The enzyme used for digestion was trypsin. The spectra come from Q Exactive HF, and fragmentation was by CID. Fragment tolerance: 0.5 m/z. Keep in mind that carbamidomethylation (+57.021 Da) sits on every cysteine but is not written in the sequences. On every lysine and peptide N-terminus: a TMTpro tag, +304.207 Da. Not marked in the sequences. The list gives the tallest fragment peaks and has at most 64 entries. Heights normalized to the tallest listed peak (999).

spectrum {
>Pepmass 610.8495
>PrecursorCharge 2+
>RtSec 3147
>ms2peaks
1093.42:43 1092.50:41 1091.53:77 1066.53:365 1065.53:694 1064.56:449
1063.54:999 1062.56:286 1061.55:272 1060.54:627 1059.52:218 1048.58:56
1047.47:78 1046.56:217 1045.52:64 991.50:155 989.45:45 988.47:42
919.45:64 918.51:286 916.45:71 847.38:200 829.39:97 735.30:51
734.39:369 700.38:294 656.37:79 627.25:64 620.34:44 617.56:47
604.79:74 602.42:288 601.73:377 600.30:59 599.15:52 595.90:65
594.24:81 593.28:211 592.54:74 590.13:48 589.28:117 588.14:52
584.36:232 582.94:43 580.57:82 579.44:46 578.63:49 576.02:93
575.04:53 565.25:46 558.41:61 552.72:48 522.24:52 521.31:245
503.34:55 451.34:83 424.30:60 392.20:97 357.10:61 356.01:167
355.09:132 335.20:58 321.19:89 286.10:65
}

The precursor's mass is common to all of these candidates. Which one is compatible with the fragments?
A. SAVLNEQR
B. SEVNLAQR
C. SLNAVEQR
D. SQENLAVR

B
Matching b and y ions: 4 for A, 10 for B, 5 for C and 3 for D.

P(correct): 0.99
Assigned peaks: 601.73 precursor-H2O(2+) | 734.39 b4 | 700.38 y6 | 918.51 b6 | 521.31 b2 | 584.36 y5-NH3 | 1046.56 b7 | 847.38 b5 | 392.20 b1 | 829.39 y7 | 1047.47 b7 13C | 286.10 y2-NH3 | 919.45 b6 13C | 503.34 b2-H2O | 522.24 b2 13C | 735.30 b4 13C | 620.34 b3